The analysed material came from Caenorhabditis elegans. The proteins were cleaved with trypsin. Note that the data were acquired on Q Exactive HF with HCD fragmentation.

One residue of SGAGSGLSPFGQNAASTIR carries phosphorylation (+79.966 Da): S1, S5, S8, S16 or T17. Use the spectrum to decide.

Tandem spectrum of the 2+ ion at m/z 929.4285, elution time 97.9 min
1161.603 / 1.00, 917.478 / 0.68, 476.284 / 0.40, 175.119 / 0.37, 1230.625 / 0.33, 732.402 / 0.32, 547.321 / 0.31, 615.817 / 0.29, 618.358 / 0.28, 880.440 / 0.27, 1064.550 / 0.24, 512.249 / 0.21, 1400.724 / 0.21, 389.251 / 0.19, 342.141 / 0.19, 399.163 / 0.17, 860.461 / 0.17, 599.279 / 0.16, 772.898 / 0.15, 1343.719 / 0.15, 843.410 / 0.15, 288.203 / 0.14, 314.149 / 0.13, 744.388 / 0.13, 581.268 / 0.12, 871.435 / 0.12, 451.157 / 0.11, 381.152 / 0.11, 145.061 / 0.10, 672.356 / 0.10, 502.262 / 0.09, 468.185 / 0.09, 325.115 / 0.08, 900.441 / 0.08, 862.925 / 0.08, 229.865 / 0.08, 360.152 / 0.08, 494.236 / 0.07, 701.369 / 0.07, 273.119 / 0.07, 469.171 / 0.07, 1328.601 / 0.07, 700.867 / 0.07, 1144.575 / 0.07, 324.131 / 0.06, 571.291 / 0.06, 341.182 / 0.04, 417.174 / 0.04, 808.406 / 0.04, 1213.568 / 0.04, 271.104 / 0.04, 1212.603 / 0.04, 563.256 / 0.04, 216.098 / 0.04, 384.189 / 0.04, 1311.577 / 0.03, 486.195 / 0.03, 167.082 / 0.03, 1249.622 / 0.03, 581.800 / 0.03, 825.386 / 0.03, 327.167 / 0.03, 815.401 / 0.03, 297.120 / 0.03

The answer is S8, corresponding to SGAGSGLS[Phospho]PFGQNAASTIR. The ion evidence from b5 at 360.152, b6 at 417.174 and y12 at 1328.601 matches a modified S8 and not a modification on S5. Checked against b2 at 145.061, b4 at 273.119 and b5 at 360.152: S8 fits, no fit for S1. Fits S8, not S16: y4 at 476.284, y9 at 917.478 and y11 at 1161.603.

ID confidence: 0.99
Explained peaks:
175.119 → y1 +R
288.203 → y2 +I
389.251 → y3 +T
476.284 → y4 +S
547.321 → y5 +A
618.358 → y6 +A
732.402 → y7 +N
860.461 → y8 +Q
917.478 → y9 +G
1064.550 → y10 +F
1161.603 → y11 +P
1328.601 → y12 +S[Phospho]
145.061 → b2 +SG
216.098 → b3 +A
273.119 → b4 +G
360.152 → b5 +S
417.174 → b6 +G
1144.575 → y11-NH3
1230.625 → y12-H3PO4
1311.577 → y12-NH3
615.817 → y12-H3PO4^2+
1343.719 → y13-H3PO4
672.356 → y13-H3PO4^2+
1400.724 → y14-H3PO4
700.867 → y14-H3PO4^2+
744.388 → y15-H3PO4^2+
772.898 → y16-H3PO4^2+
808.406 → y17-H3PO4^2+
342.141 → b5-H2O
399.163 → b6-H2O
512.249 → b7-H2O
599.279 → b8-H3PO4
1213.568 → b14-H3PO4
880.440 → precursor-H3PO4^2+
314.149 → QNA internal
701.369 → y14-H3PO4^2+ iso1